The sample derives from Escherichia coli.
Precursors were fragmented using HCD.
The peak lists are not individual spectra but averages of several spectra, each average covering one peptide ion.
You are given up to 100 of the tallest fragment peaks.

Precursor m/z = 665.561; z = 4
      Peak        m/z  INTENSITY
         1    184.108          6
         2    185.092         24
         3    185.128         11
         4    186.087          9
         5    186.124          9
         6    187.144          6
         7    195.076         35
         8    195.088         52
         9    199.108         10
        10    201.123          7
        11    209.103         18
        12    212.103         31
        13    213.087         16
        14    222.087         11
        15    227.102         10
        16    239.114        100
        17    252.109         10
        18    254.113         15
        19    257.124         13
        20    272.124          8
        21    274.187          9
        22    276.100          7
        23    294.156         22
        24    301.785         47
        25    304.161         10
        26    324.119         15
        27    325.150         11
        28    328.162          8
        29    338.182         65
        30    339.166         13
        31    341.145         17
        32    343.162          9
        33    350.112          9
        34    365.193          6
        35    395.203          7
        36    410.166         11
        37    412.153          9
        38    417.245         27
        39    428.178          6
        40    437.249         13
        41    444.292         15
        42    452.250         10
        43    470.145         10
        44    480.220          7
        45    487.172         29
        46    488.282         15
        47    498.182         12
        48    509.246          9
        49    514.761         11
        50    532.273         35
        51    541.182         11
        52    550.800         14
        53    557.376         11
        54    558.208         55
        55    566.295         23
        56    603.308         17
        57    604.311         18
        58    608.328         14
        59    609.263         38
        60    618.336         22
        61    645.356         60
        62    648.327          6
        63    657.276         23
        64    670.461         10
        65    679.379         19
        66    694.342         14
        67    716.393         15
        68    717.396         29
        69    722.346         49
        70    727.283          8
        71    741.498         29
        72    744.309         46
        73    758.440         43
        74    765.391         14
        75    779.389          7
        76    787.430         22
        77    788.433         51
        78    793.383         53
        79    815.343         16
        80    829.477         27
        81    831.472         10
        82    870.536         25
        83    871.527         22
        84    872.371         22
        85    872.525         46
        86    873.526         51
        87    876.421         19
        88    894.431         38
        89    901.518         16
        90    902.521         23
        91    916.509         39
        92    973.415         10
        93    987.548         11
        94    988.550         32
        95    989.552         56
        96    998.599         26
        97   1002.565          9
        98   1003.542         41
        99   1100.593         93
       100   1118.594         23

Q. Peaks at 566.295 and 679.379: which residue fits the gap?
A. gap=113.084; residue=leucine or isoleucine (L/I); residue mass=113.084

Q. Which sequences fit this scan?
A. THVVELPDHMLDGLETGASVAHNGC[+57.0215], confident

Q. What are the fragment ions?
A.
b2: 239.114
b3: 338.182
y3: 350.112
internal SVAH: 395.203
y9-NH3²⁺: 428.178
b4: 437.249
y4-NH3: 470.145
y4: 487.172
b9²⁺: 514.761
y5-NH3: 541.182
y5: 558.208
b5: 566.295
y6: 657.276
b6: 679.379
b12²⁺: 694.342
y7-NH3: 727.283
y7: 744.309
b14²⁺: 779.389
y8: 815.343
y9: 872.371
b16²⁺: 894.431
y10: 973.415

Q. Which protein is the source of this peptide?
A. Riboflavin synthase (ribC, P0AFU8), residues 23 to 47.